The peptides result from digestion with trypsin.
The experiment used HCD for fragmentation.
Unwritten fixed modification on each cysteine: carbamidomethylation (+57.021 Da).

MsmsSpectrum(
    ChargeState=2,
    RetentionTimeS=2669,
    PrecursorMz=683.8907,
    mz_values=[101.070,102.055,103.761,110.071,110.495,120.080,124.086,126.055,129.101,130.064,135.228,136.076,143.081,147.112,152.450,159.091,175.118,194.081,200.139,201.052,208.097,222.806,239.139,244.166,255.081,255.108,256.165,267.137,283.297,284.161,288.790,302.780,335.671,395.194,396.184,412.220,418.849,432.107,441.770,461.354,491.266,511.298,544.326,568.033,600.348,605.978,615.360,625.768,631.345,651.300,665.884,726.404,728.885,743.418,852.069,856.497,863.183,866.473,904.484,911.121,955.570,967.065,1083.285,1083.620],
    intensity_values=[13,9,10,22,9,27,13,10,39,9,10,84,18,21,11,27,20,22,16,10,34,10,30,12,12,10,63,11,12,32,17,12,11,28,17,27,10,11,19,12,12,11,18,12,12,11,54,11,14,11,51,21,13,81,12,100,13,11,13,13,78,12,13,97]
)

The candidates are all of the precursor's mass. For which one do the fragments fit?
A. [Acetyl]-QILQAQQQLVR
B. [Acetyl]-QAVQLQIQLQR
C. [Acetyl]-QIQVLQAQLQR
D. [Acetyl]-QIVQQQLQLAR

Option: C; peptide: [Acetyl]-QIQVLQAQLQR. Per candidate, the matched b and y ions number 3 for A, 2 for B, 9 for C and 4 for D.

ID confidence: confident, 99%
Peak labels: 175.118 [y1 +R], 544.326 [y4 +QLQ], 615.360 [y5 +A], 743.418 [y6 +Q], 856.497 [y7 +L], 955.570 [y8 +V], 1083.620 [y9 +Q], 284.161 [b2 +[Acetyl]-QI], 412.220 [b3 +Q], 267.137 [b2-17], 395.194 [b3-17], 143.081 [a1], 256.165 [a2], 101.070 [immonium Q]